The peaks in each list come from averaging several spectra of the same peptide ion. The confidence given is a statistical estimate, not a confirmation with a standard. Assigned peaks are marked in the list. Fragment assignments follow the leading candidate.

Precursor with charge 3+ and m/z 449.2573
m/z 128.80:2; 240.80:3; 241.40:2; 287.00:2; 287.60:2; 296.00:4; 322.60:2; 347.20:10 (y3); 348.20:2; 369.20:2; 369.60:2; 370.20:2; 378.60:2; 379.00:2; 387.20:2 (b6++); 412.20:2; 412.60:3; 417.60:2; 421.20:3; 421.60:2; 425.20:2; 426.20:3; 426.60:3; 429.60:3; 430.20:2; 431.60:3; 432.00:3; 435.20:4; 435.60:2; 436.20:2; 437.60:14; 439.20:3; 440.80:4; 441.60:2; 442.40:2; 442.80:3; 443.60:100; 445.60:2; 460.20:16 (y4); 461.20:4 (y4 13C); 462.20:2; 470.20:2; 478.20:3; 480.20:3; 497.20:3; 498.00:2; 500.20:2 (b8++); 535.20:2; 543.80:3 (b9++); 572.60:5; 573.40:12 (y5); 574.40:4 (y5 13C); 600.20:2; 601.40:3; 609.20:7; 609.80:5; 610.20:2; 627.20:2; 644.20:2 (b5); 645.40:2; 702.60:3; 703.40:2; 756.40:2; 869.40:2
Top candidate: KKEEEEIISLK (firm, 99%)
Mods: none
Elemental formula: C59H104N14O21
Backbone bonds with an ion: 5 of 10
Residues whose order the peaks leave open: K1-E5, L10-K11

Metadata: Source organism: Danio rerio. Ions fragmented via CID. Low-resolution MS/MS; allow 0.5 m/z on fragment masses.